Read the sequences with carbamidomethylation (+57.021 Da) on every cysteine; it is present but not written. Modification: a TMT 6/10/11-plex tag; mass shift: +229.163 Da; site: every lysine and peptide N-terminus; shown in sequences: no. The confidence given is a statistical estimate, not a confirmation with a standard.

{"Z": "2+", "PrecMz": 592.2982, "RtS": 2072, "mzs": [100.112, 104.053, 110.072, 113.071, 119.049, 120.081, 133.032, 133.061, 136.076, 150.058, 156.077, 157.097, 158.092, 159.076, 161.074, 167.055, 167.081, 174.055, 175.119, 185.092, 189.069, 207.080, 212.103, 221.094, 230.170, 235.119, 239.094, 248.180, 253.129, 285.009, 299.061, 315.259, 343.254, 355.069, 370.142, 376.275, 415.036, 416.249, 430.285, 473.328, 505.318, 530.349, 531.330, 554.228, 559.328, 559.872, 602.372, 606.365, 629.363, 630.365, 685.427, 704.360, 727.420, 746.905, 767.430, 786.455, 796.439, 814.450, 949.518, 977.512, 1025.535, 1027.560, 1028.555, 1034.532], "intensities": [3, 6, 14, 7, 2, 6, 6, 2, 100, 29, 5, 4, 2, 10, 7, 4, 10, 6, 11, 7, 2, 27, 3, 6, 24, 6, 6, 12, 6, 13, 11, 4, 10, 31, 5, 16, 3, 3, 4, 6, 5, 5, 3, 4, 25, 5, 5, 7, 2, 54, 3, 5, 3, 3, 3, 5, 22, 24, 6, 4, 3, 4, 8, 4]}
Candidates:
- LSEAPSYGM (very high)
Elemental formula: C49[13C]4H83N10[15N]O17S
Backbone bonds with an ion: 8 of 8
Protein match: ParA family protein (DQK91_04135, A0A6P1ZN73)
Protein positions: 219-227
Taxon: Oceanidesulfovibrio marinus
Residues whose order the peaks leave open: none
Fragment assignments:
imm M	104.053
imm Y	136.076
y1	150.058
internal-PS-CO	157.097
internal-PS-H2O	167.081
internal-PS	185.092
y2-H2O	189.069
y2	207.080
internal-YG	221.094
cleaved tag	230.170
a1	315.259
b1	343.254
y3	370.142
b2	430.285
a3	531.330
y5	554.228
b3	559.328
a4	602.372
b4	630.365
b5	727.420
a6	786.455
b6-H2O	796.439
b6	814.450
a7	949.518
b7	977.512
b8	1034.532

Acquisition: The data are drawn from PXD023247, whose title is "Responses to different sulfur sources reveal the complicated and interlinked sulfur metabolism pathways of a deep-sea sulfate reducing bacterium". organism=Oceanidesulfovibrio marinus. Experimental condition: run type: fraction series; strain: CS1; material: cells. Digestion of the proteins employed trypsin. Spectra were acquired by HCD fragmentation; the instrument was Q Exactive Plus.